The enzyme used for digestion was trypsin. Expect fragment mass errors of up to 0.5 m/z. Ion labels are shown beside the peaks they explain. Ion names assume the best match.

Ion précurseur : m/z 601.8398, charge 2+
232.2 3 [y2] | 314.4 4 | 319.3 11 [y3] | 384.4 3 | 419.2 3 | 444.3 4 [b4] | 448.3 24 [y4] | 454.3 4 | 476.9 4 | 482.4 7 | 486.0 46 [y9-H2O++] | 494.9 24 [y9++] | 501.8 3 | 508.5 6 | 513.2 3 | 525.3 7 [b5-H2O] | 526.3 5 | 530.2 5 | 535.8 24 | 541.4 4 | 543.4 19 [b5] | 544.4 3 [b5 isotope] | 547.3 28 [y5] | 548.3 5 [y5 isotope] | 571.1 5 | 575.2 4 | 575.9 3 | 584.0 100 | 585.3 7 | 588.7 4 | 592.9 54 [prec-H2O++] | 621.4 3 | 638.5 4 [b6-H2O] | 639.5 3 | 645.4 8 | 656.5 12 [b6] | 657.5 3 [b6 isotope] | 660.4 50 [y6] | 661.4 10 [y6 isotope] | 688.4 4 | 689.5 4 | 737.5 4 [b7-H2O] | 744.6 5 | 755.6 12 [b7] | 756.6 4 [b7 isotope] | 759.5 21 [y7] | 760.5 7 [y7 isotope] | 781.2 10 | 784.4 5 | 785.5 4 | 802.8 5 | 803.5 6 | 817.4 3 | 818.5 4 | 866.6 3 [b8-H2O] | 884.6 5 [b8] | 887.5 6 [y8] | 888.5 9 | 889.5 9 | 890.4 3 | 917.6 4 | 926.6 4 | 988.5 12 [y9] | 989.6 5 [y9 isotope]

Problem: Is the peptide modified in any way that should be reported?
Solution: Modifications to report: none.

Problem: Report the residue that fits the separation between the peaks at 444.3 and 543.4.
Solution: The spacing comes out at 99.1. That corresponds to valine (V), residue mass 99.1.

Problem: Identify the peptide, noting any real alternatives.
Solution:
- LTTQVIVESGR | 0.99

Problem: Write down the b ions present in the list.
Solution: b4, b5, b6, b7 and b8.

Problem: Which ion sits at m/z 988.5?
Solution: Identity of m/z 988.5: y9 - the last 9 residues (TQVIVESGR), charge 1+.

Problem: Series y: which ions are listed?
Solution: y2, y3, y4, y5, y6, y7, y8 and y9.

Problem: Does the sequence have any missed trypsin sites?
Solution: No, none.